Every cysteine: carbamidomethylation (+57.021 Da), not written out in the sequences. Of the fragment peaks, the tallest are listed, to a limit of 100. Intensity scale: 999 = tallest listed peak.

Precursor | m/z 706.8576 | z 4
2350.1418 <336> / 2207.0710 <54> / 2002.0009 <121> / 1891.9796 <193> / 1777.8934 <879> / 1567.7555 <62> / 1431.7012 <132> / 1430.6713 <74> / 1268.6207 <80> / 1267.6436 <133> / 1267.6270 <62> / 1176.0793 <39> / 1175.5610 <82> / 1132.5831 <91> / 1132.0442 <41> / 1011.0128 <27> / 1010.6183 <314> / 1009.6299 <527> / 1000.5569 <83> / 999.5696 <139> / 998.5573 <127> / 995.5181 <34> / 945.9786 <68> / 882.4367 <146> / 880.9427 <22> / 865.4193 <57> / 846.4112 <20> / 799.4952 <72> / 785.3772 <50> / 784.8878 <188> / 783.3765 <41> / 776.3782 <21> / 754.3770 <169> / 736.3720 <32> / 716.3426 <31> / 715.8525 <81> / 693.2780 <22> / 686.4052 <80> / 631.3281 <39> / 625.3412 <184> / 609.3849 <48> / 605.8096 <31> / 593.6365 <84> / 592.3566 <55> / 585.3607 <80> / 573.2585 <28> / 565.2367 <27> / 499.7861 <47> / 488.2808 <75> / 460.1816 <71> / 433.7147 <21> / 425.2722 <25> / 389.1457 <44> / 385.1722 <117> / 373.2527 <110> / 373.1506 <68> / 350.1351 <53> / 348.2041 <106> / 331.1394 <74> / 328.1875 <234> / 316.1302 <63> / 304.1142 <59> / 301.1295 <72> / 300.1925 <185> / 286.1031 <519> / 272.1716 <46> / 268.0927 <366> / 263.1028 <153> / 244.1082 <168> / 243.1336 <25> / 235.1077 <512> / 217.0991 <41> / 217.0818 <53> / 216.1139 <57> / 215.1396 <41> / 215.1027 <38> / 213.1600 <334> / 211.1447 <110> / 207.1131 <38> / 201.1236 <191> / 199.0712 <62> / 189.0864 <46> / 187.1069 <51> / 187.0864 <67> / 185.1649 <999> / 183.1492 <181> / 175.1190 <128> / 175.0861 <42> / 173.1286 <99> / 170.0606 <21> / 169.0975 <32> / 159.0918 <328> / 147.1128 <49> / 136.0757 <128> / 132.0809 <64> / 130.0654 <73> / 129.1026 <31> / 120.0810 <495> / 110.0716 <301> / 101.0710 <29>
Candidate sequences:
#1 IVDFSGWELPIHYGSQIQEHDVVR (confidence 0.99)
Formula: C129H190N34O38
Precursor mass error: +1.2 ppm
Intensity explained: 61%
Neutral mass: 2823.401 Da
Residues the ladder does not order: I1-V2, G6-E8, P10-I11, S15-Q16
Peak labels: 101.0710 (immonium Q), 110.0716 (immonium H), 120.0810 (immonium F), 136.0757 (immonium Y), 159.0918 (immonium W), 175.1190 (y1), 183.1492 (int. LP-CO), 185.1649 (a2), 187.1069 (int. VD-CO), 207.1131 (int. FS-CO), 211.1447 (int. LP), 213.1600 (b2), 215.1027 (int. VD), 215.1396 (int. EL-CO), 216.1139 (int. GW-CO), 235.1077 (int. FS), 243.1336 (int. EL), 244.1082 (int. GW), 263.1028 (int. DF), 300.1925 (a3), 301.1295 (int. HY), 316.1302 (int. WE), 328.1875 (b3), 331.1394 (int. SGW), 348.2041 (int. PIH), 350.1351 (int. DFS), 373.1506 (int. GWE), 373.2527 (y3), 460.1816 (int. SGWE), 488.2808 (y4), 605.8096 (y10++), 625.3412 (y5), 715.8525 (y12++), 736.3720 (y6-H2O), 754.3770 (y6), 865.4193 (y7-NH3), 880.9427 (y15-NH3++), 882.4367 (y7), 945.9786 (y16++), 995.5181 (y8), 1132.0442 (y19++), 1175.5610 (y20++), 1267.6270 (b22-NH3++), 1267.6436 (y11), 1567.7555 (y13), 1777.8934 (y15), 2002.0009 (y17-H2O), 2350.1418 (y20)

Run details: Protease for the digest: trypsin. Spectra were acquired on Q Exactive. Processing: isotope clusters collapsed and converted to charge 1; other peaks left as measured.